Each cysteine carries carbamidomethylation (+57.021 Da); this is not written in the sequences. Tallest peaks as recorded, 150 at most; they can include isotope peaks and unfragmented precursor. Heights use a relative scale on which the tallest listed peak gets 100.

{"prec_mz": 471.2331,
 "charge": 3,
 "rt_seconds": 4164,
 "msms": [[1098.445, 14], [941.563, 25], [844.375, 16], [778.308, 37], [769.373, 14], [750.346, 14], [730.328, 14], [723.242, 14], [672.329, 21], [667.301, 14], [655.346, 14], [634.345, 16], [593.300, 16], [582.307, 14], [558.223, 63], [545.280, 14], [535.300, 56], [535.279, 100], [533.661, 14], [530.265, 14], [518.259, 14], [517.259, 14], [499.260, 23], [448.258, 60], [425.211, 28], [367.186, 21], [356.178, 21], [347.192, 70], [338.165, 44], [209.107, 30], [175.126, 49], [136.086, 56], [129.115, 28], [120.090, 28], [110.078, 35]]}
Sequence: HAFSDYGVSTATR
Chance of being right: 0.99
Alternative assignments: none
Modifications: none; Chemical formula: C61H90N18O21; Calculated mass: 1410.6528 Da; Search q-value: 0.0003; Neutral mass: 1410.677 Da; Order taken from the database: H1-A2, S4-D5, Y6-G7, T10-R13
Assignments: 209.107 (b2+), 338.165 (b3-H2O+), 356.178 (b3+), 448.258 (y4+), 517.259 (y5-H2O+), 518.259 (y5-NH3+), 535.279 (y5+), 558.223 (b5+), 634.345 (y6+), 778.308 (b7+)

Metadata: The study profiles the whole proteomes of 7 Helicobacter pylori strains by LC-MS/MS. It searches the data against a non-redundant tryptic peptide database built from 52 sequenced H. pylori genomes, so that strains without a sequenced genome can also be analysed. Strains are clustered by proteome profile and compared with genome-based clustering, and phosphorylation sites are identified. Sample details: organism: Helicobacter pylori. Proteolytic enzyme: trypsin.